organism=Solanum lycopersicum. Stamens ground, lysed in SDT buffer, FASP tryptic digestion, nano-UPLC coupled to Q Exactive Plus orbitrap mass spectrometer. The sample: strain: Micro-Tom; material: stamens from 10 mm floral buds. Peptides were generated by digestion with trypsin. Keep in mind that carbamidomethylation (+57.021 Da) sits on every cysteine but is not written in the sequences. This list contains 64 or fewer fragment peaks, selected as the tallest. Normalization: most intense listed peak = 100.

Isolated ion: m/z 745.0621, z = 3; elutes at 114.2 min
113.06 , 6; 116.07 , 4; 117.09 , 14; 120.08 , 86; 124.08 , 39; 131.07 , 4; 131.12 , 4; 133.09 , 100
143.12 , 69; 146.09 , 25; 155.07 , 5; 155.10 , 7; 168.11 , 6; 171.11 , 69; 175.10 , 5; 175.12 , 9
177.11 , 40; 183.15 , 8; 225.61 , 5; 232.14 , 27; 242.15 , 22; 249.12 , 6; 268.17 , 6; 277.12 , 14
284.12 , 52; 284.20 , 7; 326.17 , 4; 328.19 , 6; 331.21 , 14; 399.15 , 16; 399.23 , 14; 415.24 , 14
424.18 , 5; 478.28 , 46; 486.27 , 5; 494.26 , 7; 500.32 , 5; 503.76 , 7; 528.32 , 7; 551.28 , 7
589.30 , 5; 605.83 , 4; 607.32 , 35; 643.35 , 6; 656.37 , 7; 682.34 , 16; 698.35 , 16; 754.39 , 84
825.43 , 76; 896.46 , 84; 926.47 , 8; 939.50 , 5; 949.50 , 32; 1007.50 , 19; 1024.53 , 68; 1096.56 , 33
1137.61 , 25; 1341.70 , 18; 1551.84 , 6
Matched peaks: 175.12: y1 +R, 232.14: y2 +G, 331.21: y3 +V, 478.28: y4 +F, 607.32: y5 +E, 754.39: y6 +F, 825.43: y7 +A, 896.46: y8 +A, 1024.53: y9 +Q, 1137.61: y10 +L, 1341.70: y12 +GF, 1551.84: y14 +PL, 171.11: b2 +AV, 284.20: b3 +L, 399.23: b4 +D, 682.34: b7 +PAD, 949.50: b10 +PLG, 1096.56: b11 +F, 589.30: y5-H2O, 1007.50: y9-NH3, 503.76: y9-H2O 2+, 143.12: a2, 242.15: int. LQ, 249.12: int. FE-CO, 268.17: int. PLG, 277.12: int. FE, 284.12: int. DPA, 326.17: int. LDP, 328.19: int. VLD, 399.15: int. DPAD, 415.24: int. PLGF, 424.18: int. FEF, 494.26: int. PADPL, 528.32: int. PLGFL, 551.28: int. PADPLG, 656.37: int. PLGFLQ, 120.08: imm. F
Candidates: {"AVLDPADPLGFLQAAFEFVGR": 0.99}
Formula: C105H157N25O29; Mass error: +2.9 ppm; Bonds covered: 16 of 20; Source protein: CS domain-containing protein (LOC101255475, A0A3Q7FN48); Species: Solanum lycopersicum; Neutral mass: 2232.164 Da; Order not fixed by the main ion series: A1-V2, P5-D7, P8-L9